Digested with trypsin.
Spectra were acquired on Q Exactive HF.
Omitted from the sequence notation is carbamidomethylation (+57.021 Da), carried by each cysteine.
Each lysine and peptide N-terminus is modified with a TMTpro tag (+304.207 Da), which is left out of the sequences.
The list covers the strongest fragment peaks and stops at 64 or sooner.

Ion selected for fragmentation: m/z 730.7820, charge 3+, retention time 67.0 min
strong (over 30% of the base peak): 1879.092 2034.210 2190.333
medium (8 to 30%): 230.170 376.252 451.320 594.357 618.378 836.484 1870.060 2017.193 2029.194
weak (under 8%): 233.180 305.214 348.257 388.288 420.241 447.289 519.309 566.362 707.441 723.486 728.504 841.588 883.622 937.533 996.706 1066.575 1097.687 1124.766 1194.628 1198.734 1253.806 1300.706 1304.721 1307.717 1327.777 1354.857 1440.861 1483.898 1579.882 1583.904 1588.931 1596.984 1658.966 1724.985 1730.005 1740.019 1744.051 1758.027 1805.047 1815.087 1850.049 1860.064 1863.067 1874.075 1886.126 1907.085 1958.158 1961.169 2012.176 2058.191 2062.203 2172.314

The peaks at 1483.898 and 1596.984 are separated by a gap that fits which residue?
They sit 113.086 apart, and that matches leucine or isoleucine (L/I) (residue mass 113.084).

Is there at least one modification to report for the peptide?
Modifications to report: none.

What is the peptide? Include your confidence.
AAFLETEQLKK
Chance of being right: 99%
Alternatives: n/a

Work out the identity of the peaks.
tag ion at 305.21 | a1 at 348.26 | b1 at 376.25 | b2 at 447.29 | y1 at 451.32 | a3 at 566.36 | b3 at 594.36 | b4 at 707.44 | b5 at 836.48 | y2 at 883.62 | b6 at 937.53 | y3 at 996.71 | b7 at 1066.58 | y4 at 1124.77 | b8 at 1194.63 | y5 at 1253.81 | b9 at 1307.72 | y6 at 1354.86 | y7 at 1483.90 | y8 at 1596.98 | b10 at 1740.02 | y9 at 1744.05 | y10 at 1815.09 | precursor at 2190.33

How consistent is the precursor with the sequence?
From the calculated m/z, 730.7820, an error of 0.0 ppm follows.

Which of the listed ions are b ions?
b1, b2, b3, b4, b5, b6, b7, b8, b9 and b10.

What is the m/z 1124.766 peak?
The signal at m/z 1124.766 corresponds to y4, namely the last 4 residues (QLKK), charge 1+.

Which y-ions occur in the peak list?
y1, y2, y3, y4, y5, y6, y7, y8, y9 and y10.